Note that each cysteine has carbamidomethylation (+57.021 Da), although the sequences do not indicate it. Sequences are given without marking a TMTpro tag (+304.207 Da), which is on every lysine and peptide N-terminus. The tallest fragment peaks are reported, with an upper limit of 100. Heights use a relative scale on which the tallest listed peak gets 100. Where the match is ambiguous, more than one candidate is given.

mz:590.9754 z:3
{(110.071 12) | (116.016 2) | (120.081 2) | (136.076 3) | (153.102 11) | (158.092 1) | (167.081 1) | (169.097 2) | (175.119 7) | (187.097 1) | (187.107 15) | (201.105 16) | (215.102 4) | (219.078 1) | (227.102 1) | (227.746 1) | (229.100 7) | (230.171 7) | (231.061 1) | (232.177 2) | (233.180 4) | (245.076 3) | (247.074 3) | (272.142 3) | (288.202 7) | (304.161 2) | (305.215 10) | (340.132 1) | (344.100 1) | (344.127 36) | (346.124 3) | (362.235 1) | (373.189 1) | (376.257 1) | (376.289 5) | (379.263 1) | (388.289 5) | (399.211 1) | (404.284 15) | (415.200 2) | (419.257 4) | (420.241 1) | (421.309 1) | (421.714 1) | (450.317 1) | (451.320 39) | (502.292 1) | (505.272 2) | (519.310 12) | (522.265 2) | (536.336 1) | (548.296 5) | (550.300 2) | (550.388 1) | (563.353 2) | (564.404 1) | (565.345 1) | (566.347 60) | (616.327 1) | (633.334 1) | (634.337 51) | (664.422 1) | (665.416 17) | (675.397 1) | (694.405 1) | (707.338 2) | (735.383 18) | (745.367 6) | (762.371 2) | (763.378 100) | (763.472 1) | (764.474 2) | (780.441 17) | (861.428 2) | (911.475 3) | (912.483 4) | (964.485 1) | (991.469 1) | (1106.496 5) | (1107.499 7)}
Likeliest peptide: VDDEPMDVDK
Assignment confidence: 99%
Bond coverage: 9 of 9
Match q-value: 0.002
Species: Homo sapiens
Stretches of unproven order: none
Assigned peaks: int(DV-CO) at 187.107; int(PM-CO) at 201.105; int(DV) at 215.102; int(MD-CO) at 219.078; int(EP) at 227.102; int(PM) at 229.100; int(DD) at 231.061; int(DE) at 245.076; int(MD) at 247.074; cleaved tag at 305.215; int(PMD) at 344.127; a1 at 376.289; b1 at 404.284; y1 at 451.320; b2 at 519.310; y2 at 566.347; b3-H2O at 616.327; b3 at 634.337; y3 at 665.416; a4 at 735.383; b4-H2O at 745.367; b4 at 763.378; y4 at 780.441; y5 at 911.475; b6 at 991.469; b7 at 1106.496; b7 isotope at 1107.499

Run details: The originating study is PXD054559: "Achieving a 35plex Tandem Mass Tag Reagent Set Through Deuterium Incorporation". The sample was sourced from Homo sapiens. Cleavage enzyme: trypsin. Dissociation method: HCD.